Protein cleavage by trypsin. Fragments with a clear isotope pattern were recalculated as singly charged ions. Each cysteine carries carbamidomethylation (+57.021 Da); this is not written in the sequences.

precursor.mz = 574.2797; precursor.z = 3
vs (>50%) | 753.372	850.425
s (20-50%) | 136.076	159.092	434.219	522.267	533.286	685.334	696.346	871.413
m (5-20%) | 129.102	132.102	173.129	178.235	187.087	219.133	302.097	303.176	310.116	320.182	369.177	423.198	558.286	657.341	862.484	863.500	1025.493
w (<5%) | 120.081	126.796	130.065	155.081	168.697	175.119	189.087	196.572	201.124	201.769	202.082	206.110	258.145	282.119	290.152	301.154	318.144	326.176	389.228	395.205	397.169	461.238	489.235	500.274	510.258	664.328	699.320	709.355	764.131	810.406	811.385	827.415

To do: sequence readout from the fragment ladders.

The neutral mass of the precursor (m/z 574.2797, 3+) is 1719.817 Da.

The y ladder begins at 19.018 (water plus a proton) and is read from the C-terminus:
y1 175.119: +156.101 = R
y? 303.176: +128.057 = a gap that fits Q, or A + G (order open)
y? 434.219: +131.043 = M
y? 533.286: +99.067 = V
y? 696.346: +163.060 = Y
y? 753.372: +57.026 = G
y? 850.425: +97.053 = P
From the final y ion to the full peptide (MH+): 870.40 = an unresolved gap

Reading the b ions from the N-terminus, with a proton (1.007) as the start:
b? 310.116: +309.109 = an unresolved gap
b? 423.198: +113.082 = L/I
b? 522.267: +99.069 = V
b? 685.334: +163.067 = Y
b? 871.413: +186.079 = W
b? 1025.493: +154.080 = a gap that fits G + P (order open)

From these steps alone: [gap 309.109]LVYWPGYVM[gap 128.057]R. Each L may be isoleucine.

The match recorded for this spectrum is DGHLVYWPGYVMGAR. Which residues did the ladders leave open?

Gap 309.109 -> DGH (309.107)
Gap 128.057 -> GA (128.059)
Calculated mass 1719.819 Da; observed 1719.817 Da.

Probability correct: 0.99
Annotated peaks:
136.076 → Imm-Y
155.081 → PG internal
159.092 → Imm-W
175.119 → y1
282.119 → a3
303.176 → y3
310.116 → b3
318.144 → PGY internal
395.205 → a4
423.198 → b4
434.219 → y4
522.267 → b5
533.286 → y5
685.334 → b6
696.346 → y6
753.372 → y7
850.425 → y8
871.413 → b7
1025.493 → b9